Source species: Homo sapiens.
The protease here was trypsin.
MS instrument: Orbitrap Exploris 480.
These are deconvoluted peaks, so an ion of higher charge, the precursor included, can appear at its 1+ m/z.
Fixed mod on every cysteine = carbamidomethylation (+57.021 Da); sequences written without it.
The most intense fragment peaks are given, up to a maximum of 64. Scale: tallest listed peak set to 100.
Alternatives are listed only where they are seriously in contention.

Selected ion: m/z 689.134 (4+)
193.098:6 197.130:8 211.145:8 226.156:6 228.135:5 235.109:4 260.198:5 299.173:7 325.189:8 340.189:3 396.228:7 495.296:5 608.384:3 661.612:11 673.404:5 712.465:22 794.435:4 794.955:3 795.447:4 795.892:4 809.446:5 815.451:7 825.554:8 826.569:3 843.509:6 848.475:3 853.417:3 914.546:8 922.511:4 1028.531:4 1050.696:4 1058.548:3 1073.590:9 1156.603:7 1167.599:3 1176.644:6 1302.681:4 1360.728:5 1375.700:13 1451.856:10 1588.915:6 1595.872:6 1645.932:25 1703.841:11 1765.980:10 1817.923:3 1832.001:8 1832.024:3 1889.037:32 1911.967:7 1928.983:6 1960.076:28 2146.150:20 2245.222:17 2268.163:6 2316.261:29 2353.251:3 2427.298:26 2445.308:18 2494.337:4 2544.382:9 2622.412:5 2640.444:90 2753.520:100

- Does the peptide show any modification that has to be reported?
  None.

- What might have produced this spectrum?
  1) IPVQAVWAGWGHASENPKLPELLLK [99%]

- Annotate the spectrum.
  260.198 y2 | 712.465 y6 | 825.554 y7 | 1050.696 y9 | 1451.856 y13 | 1588.915 y14 | 794.955 y14²⁺ | 1645.932 y15 | 1832.001 y16 | 1889.037 y17 | 1960.076 y18 | 2146.150 y19 | 1073.590 y19²⁺ | 2245.222 y20 | 2316.261 y21 | 815.451 y22³⁺ | 848.475 y23³⁺ | 2640.444 y24 | 211.145 b2 | 608.384 b6 | 922.511 b9 | 1302.681 b12 | 1703.841 b16 | 1928.983 b18 | 2268.163 b21 | 2494.337 b23 | 2427.298 y22-NH3 | 2622.412 y24-H2O | 1911.967 b18-NH3 | 2753.520 p | 197.130 int(PV) | 226.156 int(PK) | 228.135 int(VQ) | 299.173 int(VQA) | 325.189 int(PVQ) | 340.189 int(LPE) | 396.228 int(PVQA) | 495.296 int(PVQAV)

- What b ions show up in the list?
  b2, b6, b9, b12, b16, b18, b21 and b23.

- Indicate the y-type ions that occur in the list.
  y2, y6, y7, y9, y13, y14, y15, y16, y17, y18, y19, y20, y21, y22, y23 and y24.

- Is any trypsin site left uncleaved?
  1 (after K18).

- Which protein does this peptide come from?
  Acetyl-CoA carboxylase 1 (ACACA, Q13085), residues 200 to 224.